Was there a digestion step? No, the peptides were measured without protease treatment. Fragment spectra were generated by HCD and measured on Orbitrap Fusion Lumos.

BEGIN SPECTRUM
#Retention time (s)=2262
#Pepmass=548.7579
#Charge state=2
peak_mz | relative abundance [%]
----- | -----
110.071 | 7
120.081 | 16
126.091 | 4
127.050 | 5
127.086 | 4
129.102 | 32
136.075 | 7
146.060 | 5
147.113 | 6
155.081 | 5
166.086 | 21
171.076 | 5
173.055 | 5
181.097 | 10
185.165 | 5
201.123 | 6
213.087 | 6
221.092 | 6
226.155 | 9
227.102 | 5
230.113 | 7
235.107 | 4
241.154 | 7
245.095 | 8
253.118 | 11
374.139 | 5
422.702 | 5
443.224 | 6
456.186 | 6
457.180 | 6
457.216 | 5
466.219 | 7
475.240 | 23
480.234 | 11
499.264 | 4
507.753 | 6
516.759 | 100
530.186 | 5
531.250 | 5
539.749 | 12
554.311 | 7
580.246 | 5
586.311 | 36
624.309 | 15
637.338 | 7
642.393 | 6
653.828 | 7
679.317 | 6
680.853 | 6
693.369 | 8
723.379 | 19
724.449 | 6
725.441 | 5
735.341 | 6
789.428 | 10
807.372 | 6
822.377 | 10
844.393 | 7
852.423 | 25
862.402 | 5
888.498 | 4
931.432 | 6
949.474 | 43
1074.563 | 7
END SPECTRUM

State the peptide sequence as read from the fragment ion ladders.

The 2+ precursor at m/z 548.7579 corresponds to a neutral mass of 1095.501 Da.

From the C-terminus, the y series, with water plus one proton (19.018) as its origin:
y1 166.086: +147.068 = F
y2 253.118: +87.032 = S
y? 624.309: +371.191 = a gap of unknown composition
y? 723.379: +99.070 = V
y? 852.423: +129.044 = E
y? 949.474: +97.051 = P
From the last y ion to the intact peptide (MH+): 147.03 = M(+15.99)

b series, read from the N-terminus, starting from a proton (1.007):
b2 245.095: +244.088 = possibly D + E, or M(+15.99) + P (order not shown)
b3 374.139: +129.044 = E
b? 844.393: +470.254 = a gap of unknown composition
b? 931.432: +87.039 = S
From the final b ion to the full peptide (MH+, water subtracted): 147.07 = F

So far the sequence reads M(ox)PEV<371.191>SF, with masses in place of the unread parts.

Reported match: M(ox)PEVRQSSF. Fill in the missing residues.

- RQS: calculated 371.192, observed 371.191
Peptide mass: 1095.502 Da (calculated).

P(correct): 0.99
Marked peaks: imm. F at 120.081, y1 at 166.086, b2-CH4SO at 181.097, y2-H2O at 235.107, b2 at 245.095, y2 at 253.118, b3 at 374.139, b7++ at 422.702, b8-H2O++ at 457.216, b8++ at 466.219, y8++ at 475.240, parent-CH4SO++ at 516.759, parent-H2O++ at 539.749, y5 at 624.309, b6-CH4SO at 693.369, y6 at 723.379, b7 at 844.393, y7 at 852.423, b8 at 931.432, y8 at 949.474